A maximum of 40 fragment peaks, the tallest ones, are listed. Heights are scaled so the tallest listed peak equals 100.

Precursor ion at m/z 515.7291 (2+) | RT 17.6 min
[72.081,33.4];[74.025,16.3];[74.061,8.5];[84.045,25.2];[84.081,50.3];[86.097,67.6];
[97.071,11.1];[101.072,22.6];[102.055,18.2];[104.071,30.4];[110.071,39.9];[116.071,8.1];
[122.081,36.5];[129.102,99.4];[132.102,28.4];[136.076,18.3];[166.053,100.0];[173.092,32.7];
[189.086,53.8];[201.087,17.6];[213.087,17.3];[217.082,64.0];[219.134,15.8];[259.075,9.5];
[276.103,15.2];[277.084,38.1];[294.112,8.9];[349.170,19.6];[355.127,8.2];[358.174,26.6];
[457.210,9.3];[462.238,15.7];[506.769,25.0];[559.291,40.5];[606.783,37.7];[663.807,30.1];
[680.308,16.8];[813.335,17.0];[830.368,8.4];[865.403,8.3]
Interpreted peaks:
mz,ion
166.053,y1 +M(+15.99)
294.112,y2 +Q
830.368,y7
201.087,b2 +AE
865.403,b8
276.103,y2-H2O
277.084,y2-NH3
813.335,y7-NH3
173.092,a2
84.045,imm(E-H2O)
84.081,imm(K-NH3)
101.072,imm(Q)
102.055,imm(E)
136.076,imm(Y)
Matches:
1. AEKASSYQM(+15.99): 90%
Mods: oxidation on M9
Theoretical neutral mass: 1029.4437 Da
Matched intensity: 33%
Protein: Terminal uridylyltransferase 4 (TUT4, Q5TAX3)
Species: Homo sapiens
Stretches of unproven order: A1-E2, K3-Y7

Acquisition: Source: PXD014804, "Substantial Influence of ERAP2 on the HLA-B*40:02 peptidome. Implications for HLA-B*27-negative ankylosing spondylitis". The sample is from Homo sapiens. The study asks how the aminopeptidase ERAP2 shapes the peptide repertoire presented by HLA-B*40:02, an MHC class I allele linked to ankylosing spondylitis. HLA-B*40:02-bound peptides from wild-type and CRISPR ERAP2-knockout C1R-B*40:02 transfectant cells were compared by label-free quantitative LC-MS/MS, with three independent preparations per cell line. Experimental condition: strain: HMy2.C1R transfected with HLA-B*40:02; material: B lymphoblastoid cells; extract: HLA class I-bound peptides (W6/32 immunoaffinity, acid elution). The peptides went into the measurement without being digested by a protease. For these measurements the instrument was Q Exactive and fragmentation was done by HCD.